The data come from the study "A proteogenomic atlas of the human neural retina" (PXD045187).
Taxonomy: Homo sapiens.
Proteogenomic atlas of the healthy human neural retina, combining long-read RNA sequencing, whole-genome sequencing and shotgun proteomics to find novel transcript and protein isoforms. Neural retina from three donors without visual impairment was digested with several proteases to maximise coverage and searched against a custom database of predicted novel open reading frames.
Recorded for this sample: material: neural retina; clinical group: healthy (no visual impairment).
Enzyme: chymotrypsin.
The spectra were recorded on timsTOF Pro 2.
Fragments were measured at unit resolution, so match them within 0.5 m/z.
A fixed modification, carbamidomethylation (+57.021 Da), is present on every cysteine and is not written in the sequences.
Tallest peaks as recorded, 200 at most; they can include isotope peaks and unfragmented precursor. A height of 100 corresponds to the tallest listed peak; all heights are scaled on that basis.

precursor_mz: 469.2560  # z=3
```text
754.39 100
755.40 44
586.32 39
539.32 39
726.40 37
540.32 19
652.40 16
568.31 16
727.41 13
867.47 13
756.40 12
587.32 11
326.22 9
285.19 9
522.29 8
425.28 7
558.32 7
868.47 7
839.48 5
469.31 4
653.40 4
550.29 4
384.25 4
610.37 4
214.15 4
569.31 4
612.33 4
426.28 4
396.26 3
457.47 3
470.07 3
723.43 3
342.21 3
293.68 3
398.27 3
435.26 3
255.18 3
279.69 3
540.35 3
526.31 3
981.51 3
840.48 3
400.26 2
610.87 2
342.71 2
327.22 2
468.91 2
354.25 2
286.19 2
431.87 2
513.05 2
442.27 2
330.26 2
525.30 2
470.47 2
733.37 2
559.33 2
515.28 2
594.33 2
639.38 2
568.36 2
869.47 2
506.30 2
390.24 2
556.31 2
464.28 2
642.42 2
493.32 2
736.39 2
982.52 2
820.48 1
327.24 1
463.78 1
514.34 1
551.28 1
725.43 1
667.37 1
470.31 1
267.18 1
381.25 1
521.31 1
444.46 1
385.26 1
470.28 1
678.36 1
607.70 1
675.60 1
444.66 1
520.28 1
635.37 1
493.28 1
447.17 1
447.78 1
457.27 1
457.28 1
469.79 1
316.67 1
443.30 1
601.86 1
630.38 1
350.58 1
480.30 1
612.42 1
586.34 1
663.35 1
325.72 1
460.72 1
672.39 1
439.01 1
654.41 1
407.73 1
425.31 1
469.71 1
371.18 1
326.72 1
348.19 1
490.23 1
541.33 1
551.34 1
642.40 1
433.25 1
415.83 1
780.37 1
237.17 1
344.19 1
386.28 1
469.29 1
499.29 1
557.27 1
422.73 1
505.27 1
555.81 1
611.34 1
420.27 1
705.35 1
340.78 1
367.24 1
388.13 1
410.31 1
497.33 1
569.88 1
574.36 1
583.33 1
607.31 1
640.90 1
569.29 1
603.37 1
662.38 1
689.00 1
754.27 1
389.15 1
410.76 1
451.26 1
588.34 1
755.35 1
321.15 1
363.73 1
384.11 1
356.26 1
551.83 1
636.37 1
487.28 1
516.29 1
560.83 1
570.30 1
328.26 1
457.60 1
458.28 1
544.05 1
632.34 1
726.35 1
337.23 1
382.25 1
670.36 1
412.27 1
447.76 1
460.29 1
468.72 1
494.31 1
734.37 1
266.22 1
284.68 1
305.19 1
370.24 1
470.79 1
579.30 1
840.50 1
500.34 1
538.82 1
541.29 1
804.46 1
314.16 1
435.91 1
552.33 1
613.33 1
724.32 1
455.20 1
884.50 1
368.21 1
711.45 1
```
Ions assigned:
255.18,y_2
326.22,y_3
539.32,y_5
652.40,y_6
723.43,y_7
610.37,y_12++
586.32,b_6
293.68,b_6++
342.21,b_7++
754.39,b_8
867.47,b_9
981.51,b_10
522.29,y_5-NH3
568.31,b_6-H2O
558.32,a_6
653.40,y_6 M+1
724.32,y_7 M+1
755.35,b_8 M+1
868.47,b_9 M+1
982.52,b_10 M+1
Best hit: DAVRGSPAINVAVH, almost certain
Modifications: none
Precursor error: -0.8 ppm
Share of listed intensity explained: 41%
Backbone bonds with an ion: 8 of 13
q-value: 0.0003
From protein: Transthyretin (TTR, P02766)
Residues: 38-51
Precursor neutral mass: 1404.746 Da
Termini: one end was not made by the enzyme
Residues whose order the peaks leave open: D1-A2, V3-S6, V13-H14